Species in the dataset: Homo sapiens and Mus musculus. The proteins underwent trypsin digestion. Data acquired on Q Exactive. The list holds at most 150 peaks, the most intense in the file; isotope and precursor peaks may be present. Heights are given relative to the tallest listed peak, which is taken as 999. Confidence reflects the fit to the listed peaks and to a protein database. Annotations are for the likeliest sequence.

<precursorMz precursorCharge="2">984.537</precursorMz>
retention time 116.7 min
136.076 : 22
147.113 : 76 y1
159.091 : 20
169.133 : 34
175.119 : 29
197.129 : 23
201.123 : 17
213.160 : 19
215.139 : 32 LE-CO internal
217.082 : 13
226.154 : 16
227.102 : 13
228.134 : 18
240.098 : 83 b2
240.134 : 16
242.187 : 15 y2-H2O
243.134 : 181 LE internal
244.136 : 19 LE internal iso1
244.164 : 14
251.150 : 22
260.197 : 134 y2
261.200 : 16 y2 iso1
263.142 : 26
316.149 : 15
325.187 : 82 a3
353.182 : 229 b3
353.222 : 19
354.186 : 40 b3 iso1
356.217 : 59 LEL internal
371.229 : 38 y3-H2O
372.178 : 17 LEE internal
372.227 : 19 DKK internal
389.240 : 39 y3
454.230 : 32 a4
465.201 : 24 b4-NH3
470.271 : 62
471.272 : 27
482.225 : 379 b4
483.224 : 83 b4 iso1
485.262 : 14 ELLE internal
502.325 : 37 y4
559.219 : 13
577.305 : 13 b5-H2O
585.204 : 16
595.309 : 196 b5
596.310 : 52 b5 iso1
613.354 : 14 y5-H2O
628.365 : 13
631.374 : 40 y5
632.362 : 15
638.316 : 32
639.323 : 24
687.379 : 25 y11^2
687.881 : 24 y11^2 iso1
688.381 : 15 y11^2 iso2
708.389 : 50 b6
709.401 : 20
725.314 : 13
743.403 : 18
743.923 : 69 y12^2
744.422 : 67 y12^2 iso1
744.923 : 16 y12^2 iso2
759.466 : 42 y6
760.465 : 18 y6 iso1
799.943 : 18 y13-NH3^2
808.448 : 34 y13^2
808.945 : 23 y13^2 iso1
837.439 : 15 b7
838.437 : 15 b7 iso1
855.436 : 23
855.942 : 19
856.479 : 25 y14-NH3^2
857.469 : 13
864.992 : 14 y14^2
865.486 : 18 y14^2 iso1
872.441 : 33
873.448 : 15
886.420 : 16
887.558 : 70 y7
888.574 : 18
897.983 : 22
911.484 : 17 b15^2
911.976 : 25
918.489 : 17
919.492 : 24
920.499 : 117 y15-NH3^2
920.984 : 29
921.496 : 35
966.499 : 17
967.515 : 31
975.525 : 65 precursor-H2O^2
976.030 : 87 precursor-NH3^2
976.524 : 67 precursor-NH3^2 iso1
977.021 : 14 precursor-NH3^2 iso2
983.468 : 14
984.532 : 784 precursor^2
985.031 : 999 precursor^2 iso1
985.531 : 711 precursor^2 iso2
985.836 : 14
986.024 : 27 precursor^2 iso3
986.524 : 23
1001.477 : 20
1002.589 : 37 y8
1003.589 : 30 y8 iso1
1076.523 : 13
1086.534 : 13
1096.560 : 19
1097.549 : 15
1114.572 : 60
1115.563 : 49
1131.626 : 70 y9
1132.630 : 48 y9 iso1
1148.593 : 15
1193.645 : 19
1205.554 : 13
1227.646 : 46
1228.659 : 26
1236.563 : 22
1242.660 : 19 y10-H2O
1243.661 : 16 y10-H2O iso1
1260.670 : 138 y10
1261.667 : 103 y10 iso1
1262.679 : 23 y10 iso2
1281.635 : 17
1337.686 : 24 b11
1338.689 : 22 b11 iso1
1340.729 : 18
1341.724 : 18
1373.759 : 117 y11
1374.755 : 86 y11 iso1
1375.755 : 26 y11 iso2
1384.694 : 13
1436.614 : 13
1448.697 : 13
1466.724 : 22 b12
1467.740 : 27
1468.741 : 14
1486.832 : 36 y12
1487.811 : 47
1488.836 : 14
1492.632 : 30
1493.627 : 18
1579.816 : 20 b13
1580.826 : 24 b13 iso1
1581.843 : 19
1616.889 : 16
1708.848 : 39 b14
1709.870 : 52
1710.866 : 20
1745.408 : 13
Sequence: (-17.03)-QQLELLEEDKKELELK
Posterior probability: 90%
PTMs: cyclisation to pyroglutamate on the N-terminus
Calculated monoisotopic mass: 1967.0463 Da
Bond coverage: 14 of 15
Source protein: Shootin-1 (SHTN1, A0MZ66)
Location: 308-323
Taxon: Homo sapiens
Neutral mass: 1967.059 Da
Stretches of unproven order: Q1-Q2